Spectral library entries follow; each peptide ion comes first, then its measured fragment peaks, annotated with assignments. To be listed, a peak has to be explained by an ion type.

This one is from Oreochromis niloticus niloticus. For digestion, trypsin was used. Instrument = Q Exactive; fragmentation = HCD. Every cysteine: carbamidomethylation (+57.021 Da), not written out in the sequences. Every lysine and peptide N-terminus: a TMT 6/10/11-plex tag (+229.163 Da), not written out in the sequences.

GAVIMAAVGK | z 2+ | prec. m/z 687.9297
230.170 999 intact tag
259.197 67 a1
287.191 246 b1
330.233 366 a2
358.228 733 b2
376.275 253 y1
429.302 316 a3
433.297 680 y2
457.297 976 b3
515.340 66 y3-NH3
532.366 319 y3
542.386 97 a4
570.381 662 b4
603.403 269 y4
673.429 46 a5
674.439 360 y5
701.421 431 b5
772.459 427 b6
805.480 392 y6
843.495 392 b7
918.563 234 y7
942.563 197 b8
1017.634 80 y8
How sure: 0.99

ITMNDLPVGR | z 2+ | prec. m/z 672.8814
112.087 68 Imm-R-NH3
158.093 63 y1-NH3
169.134 117 int(PV-CO)
175.119 235 y1
197.129 95 int(PV)
230.171 999 intact tag
315.260 267 a1
343.255 303 b1
411.236 112 y4-NH3
428.263 147 y4
444.303 88 b2
541.347 663 y5
804.414 545 b5
917.499 153 b6
1002.506 159 y9
How sure: 0.99

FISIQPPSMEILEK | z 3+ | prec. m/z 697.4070
101.072 215 Imm-Q
104.053 143 Imm-M
120.081 337 Imm-F
185.093 109 int(PS)
195.113 78 int(PP)
230.171 643 intact tag
261.091 66 int(ME)
264.135 151 int(PPS-H2O)
282.145 220 int(PPS)
376.277 692 y1
377.240 252 b1
413.187 82 int(PPSM)
445.176 98 int(PSME)
487.309 75 y2-H2O
490.324 239 b2
505.320 637 y2
542.229 428 int(PPSME)
559.346 183 b3-H2O
577.356 568 b3
588.331 98 y8++
618.404 684 y3
636.860 440 y9++
655.311 67 int(PPSMEI)
662.448 131 a4
672.430 145 b4-H2O
690.441 368 b4
731.489 269 y4
790.504 151 a5
818.499 999 b5
860.536 157 y5
1078.600 97 y7
1175.654 94 y8
How sure: 0.99